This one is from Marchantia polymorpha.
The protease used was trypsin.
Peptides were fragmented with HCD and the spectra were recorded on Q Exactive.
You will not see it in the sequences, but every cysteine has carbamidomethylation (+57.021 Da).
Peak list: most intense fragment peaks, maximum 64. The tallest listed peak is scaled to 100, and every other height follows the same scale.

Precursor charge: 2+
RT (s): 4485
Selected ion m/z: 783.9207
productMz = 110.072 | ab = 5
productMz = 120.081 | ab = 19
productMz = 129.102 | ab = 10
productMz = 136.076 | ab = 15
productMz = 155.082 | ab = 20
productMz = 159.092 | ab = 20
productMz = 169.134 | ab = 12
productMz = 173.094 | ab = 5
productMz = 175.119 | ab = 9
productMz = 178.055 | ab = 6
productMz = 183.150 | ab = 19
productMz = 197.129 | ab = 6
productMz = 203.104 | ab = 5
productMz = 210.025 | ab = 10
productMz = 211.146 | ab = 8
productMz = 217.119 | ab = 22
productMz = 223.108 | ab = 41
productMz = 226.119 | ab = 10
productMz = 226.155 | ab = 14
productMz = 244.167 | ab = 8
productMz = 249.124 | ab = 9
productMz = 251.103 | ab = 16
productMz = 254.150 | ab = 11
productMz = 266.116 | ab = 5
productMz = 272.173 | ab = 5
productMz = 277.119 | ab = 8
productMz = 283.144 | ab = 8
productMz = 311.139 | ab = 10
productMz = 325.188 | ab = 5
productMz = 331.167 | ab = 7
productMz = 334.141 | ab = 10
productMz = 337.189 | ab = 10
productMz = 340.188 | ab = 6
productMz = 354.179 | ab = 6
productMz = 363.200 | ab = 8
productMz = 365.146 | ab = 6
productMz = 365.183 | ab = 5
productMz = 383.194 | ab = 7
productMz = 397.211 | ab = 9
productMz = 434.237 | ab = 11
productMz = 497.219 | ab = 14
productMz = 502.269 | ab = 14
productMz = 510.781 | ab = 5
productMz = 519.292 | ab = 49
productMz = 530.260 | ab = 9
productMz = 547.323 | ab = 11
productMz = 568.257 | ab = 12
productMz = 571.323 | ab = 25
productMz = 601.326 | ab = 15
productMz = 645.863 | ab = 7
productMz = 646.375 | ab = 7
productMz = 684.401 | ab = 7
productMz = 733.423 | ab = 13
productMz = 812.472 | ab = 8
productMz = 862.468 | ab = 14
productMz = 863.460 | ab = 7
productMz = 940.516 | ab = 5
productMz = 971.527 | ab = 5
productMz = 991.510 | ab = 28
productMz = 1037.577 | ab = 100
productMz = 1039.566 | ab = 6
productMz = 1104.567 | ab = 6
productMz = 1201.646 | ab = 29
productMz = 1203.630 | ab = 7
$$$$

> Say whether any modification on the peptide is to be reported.
Nope.

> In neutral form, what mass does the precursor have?
1565.827 Da, where the mass equals 2 times (m/z − 1.00728).

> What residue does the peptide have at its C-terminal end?
R (arginine).

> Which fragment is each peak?
175.119	y1 +R
571.323	y5
684.401	y6 +L
812.472	y7 +Q
940.516	y8 +Q
1037.577	y9 +P
519.292	y9^2+
645.863	y12^2+ +GPV
277.119	b2 +FE
334.141	b3 +G
530.260	b5 +PV
510.781	y9-NH3^2+
249.124	a2
502.269	a5
254.150	internal GPV
325.188	internal VPQ
354.179	internal PQQ
383.194	internal EGPV
397.211	internal PLGE
120.081	immonium F

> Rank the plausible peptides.
FEGPVPQQLPLGER
Probability: 99%
Likely co-fragmented peptide: SYNPIEESVLATSR, 2+, precursor 783.39. Ions: b2 251.103, y3 363.200, b3 365.146, y4 434.237, y5 547.323, y7 733.423, y8 862.468, y9 991.510, y11 1201.646